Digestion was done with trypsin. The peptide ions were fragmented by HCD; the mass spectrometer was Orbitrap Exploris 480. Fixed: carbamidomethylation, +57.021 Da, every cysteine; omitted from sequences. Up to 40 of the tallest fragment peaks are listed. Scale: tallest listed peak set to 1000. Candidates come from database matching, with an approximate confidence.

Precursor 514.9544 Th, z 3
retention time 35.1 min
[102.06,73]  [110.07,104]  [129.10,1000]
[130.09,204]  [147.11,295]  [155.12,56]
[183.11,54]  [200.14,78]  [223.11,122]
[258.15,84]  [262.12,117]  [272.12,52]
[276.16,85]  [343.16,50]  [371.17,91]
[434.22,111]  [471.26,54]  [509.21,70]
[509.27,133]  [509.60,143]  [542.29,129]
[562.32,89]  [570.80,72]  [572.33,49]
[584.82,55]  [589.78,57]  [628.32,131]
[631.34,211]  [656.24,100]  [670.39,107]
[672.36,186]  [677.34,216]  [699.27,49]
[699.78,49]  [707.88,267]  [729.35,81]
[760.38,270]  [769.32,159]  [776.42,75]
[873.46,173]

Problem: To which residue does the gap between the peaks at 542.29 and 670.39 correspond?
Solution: They sit 128.10 apart, and that matches lysine (K) (residue mass 128.09).

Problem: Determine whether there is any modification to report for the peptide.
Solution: No, none.

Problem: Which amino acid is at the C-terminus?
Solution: K (lysine).

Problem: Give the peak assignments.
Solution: 102.06 [E immonium]; 129.10 [y1-H2O+]; 130.09 [y1-NH3+]; 147.11 [y1+]; 183.11 [b2-NH3+]; 200.14 [b2+]; 258.15 [y2-H2O+]; 272.12 [internal-AAE]; 276.16 [y2+]; 343.16 [internal-AAEA]; 471.26 [b5+]; 509.27 [p-NH3+++]; 509.60 [p-NH3+++ iso1]; 542.29 [b6+]; 572.33 [y11++]; 584.82 [b12++]; 631.34 [y6+]; 670.39 [b7+]; 672.36 [y13++]; 707.88 [y14++]; 760.38 [y7+]; 873.46 [y8+]

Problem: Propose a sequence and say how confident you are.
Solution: KAAEAAKIEGAQVEK
P(correct): 99%
Also possible: -

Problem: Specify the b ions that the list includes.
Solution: b2, b5, b6, b7 and b12.

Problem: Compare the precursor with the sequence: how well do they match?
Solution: Compared with the calculated m/z (514.9544), the error amounts to 0.0 ppm.

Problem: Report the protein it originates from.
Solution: OmpA family protein (DW712_00665, A0A414LKV0, Bacteroides intestinalis), residues 79 to 93; number of other genes with the same peptide: 2.